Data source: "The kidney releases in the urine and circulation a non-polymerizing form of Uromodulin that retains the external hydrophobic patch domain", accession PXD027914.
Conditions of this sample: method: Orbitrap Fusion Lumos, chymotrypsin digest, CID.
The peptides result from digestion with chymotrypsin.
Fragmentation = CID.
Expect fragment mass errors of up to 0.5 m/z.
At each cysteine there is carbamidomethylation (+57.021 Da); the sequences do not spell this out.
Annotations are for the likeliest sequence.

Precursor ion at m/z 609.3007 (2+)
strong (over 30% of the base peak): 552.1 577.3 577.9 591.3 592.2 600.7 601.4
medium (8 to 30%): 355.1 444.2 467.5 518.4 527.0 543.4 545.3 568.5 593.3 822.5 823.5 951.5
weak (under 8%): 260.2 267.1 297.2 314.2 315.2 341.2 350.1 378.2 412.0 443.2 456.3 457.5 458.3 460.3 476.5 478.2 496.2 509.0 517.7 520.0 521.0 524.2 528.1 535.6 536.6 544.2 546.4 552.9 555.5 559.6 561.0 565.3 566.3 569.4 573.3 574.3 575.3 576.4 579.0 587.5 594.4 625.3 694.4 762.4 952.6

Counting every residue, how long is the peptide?
Number of residues: 10.

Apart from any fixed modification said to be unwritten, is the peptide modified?
Yep: oxidation on M10.

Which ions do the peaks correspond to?
267.1,y2
524.2,y4
625.3,y5
762.4,y6
552.1,y9^2+
456.3,b4
694.4,b6
822.5,b7
951.5,b8
527.0,b9^2+
378.2,y3-H2O
467.5,b8-H2O^2+
600.7,precursor-H2O^2+
952.6,b8 isotope

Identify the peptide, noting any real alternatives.
DRIAHTKETM[+15.9949] (confident)